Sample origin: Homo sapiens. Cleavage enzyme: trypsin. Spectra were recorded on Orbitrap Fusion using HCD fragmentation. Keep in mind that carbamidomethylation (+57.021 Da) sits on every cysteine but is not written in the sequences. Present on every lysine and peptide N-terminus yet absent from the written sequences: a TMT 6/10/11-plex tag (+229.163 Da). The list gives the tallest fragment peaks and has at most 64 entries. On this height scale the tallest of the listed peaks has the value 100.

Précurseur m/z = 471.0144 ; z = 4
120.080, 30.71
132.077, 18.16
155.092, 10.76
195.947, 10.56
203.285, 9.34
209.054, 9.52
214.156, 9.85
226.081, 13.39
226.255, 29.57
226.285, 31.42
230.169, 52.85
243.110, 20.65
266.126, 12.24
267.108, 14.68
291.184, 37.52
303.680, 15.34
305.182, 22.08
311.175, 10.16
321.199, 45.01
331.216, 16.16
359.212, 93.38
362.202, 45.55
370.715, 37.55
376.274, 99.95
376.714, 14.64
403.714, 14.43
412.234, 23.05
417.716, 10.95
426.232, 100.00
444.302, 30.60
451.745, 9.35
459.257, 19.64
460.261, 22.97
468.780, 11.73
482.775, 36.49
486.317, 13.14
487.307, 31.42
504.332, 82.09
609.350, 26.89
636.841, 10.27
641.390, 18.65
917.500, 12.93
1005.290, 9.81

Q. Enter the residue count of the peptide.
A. Residues: 11.

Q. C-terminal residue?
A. The residue is lysine (K).

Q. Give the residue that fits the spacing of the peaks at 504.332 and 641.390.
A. The match is histidine (H): gap 137.058, residue mass 137.059.

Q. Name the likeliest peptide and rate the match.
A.
- ELHNQLFEHQK (confidence 0.99)

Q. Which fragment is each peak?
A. 376.274 y1, 504.332 y2, 641.390 y3, 321.199 y3^2+, 917.500 y5, 459.257 y5^2+, 636.841 y8^2+, 359.212 b1, 609.350 b3, 305.182 b3^2+, 362.202 b4^2+, 426.232 b5^2+, 482.775 b6^2+, 487.307 y2-NH3, 376.714 y4-H2O^2+, 417.716 b5-NH3^2+, 331.216 a1, 444.302 a2, 243.110 internal NQ, 266.126 internal HQ, 267.108 internal EH, 120.080 imm(F), 230.169 whole tag